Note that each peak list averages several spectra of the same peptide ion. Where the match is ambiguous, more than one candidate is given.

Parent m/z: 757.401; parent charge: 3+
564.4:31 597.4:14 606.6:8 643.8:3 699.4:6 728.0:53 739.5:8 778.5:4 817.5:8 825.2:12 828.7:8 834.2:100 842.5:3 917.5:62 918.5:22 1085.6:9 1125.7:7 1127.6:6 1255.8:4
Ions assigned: 917.5 [y9] | 597.4 [b4] | 1127.6 [b9] | 564.4 [b9++] | 728.0 [b12++] | 834.2 [b14++] | 699.4 [y7-H2O] | 1125.7 [y11-H2O] | 828.7 [y16-H2O++] | 825.2 [b14-H2O++] | 918.5 [y9 isotope]
Best candidate: (+144.10)-HLSDPFGNN(+0.98)LLTVIAGTAER
Assignment confidence: 60%
Close rivals: (+144.10)-HLSDPFGN(+0.98)NLLTVIAGTAER (30%)
The site of the modification is ambiguous.
Protein's organism: Arabidopsis thaliana

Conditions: The sample analysed here came from Arabidopsis thaliana. Peptide fragmentation: CID. Fragment masses are of low resolution, good to about 0.5 m/z.